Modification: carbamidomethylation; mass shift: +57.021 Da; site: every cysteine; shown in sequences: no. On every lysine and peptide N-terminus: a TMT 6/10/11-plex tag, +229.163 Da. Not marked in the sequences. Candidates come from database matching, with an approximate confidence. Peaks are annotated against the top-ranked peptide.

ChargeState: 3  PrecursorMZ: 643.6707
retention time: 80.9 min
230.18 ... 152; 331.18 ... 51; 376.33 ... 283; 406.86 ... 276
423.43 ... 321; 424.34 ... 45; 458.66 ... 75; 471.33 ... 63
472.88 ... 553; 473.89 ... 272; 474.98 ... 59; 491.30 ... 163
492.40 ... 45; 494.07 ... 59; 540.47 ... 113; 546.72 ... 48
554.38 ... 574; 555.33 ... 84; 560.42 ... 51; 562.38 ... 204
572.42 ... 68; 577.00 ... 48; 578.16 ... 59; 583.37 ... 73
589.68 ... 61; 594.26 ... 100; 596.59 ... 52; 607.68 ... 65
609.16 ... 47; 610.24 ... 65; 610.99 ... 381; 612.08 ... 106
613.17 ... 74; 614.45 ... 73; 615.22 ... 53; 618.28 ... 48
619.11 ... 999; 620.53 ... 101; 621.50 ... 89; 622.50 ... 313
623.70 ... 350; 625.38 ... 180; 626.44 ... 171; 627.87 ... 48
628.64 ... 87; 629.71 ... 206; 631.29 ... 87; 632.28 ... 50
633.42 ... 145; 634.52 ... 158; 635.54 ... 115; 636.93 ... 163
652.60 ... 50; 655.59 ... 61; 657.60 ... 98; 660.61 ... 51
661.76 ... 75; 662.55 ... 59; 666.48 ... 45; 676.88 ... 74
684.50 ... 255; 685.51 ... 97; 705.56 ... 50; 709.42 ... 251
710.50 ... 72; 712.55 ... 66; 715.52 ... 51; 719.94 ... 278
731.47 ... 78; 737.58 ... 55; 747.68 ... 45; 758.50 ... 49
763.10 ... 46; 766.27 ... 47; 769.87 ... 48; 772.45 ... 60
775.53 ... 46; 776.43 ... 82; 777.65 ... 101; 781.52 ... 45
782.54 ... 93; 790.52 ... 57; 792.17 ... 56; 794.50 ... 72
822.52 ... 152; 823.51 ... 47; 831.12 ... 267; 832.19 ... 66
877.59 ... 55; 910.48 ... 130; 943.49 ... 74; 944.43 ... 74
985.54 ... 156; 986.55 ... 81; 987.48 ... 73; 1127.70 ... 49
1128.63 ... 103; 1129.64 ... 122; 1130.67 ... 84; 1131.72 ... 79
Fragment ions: 376.33: y1 +K | 491.30: y2 +D | 562.38: y3 +A | 709.42: y4 +M(ox) | 822.52: y5 +I | 985.54: y6 +Y | 594.26: b3 +YNS | 731.47: b4 +H | 423.43: b5++ +N | 944.43: b6 +V | 472.88: b6++ | 554.38: b7++ +Y | 610.99: b8++ +I | 684.50: b9++ +M(ox) | 719.94: b10++ +A | 777.65: b11++ +D | 492.40: y2 M+1 | 710.50: y4 M+1 | 823.51: y5 M+1 | 986.55: y6 M+1
Likeliest peptide: YNSHNVYIM(ox)ADK (confidence 0.99)
PTMs: oxidation on M9 | Molecular formula: C80[13C]8H135N19[15N]2O25S | Calculated monoisotopic mass: 1927.9868 Da | Matched intensity: 34% | Cleavages seen: 9 of 11 | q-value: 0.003 | From protein: Green fluorescent protein (GFP, P42212) | Residues: 145-156 | Organism: Aequorea victoria | Precursor neutral mass: 1927.990 Da | Specificity: one end was not made by the enzyme

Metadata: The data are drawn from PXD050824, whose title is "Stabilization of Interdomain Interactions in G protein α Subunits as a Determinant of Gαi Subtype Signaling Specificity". The specimen is from Homo sapiens. Digestion: trypsin. The measurements used Orbitrap Fusion as the mass spectrometer and CID for fragmentation. Fragments were measured at unit resolution, so match them within 0.5 m/z.